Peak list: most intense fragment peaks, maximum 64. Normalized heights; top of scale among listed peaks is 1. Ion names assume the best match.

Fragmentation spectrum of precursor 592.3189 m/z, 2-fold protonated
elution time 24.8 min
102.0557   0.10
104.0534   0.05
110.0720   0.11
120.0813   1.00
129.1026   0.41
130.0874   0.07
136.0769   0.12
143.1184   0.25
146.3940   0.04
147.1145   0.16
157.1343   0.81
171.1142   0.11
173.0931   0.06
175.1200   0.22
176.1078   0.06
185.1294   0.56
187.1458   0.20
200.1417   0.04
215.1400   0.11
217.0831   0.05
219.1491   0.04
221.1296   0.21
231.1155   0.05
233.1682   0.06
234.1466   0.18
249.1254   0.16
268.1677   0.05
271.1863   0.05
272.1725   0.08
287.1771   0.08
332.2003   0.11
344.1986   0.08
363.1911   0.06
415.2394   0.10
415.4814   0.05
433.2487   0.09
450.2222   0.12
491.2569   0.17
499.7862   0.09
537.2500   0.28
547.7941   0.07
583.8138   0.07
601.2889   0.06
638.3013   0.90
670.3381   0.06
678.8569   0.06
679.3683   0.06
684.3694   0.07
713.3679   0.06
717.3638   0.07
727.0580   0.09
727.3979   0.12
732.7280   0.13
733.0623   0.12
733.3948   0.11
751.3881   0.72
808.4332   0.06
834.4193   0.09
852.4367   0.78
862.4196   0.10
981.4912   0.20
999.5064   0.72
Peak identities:
- 147.1145: y1 +K
- 234.1466: y2 +S
- 363.1911: y3 +E
- 450.2222: y4 +S
- 537.2500: y5 +S
- 638.3013: y6 +T
- 751.3881: y7 +L
- 852.4367: y8 +T
- 999.5064: y9 +F
- 185.1294: b2 +AL
- 332.2003: b3 +F
- 433.2487: b4 +T
- 129.1026: y1-18
- 130.0874: y1-17
- 834.4193: y8-18
- 981.4912: y9-18
- 491.2569: y9-18^2
- 547.7941: y10-18^2
- 415.2394: b4-18
- 157.1343: a2
- 187.1458: internal TL-28
- 215.1400: internal TL
- 217.0831: internal SE
- 221.1296: internal FT-28
- 231.1155: internal FT-18
- 249.1254: internal FT
- 102.0557: imm E
- 120.0813: imm F
Call: ALFTLTSSESK, very high, 99%
Formula: C52H86N12O19
Calculated mass: 1182.6132 Da
Backbone bonds with an ion: 9 of 10
Species: Acididesulfobacillus acetoxydans
Order not shown by the fragments: A1-L2

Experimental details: Origin (species): Acididesulfobacillus acetoxydans. The sample: strain: DSM 29876; material: cells; medium: anoxic basal medium with glycerol and yeast extract; time: mid-exponential phase; treatment: sulfate as electron acceptor (20 mM sulfate). Protease for the digest: trypsin. Instrument: Orbitrap Exploris 480, HCD.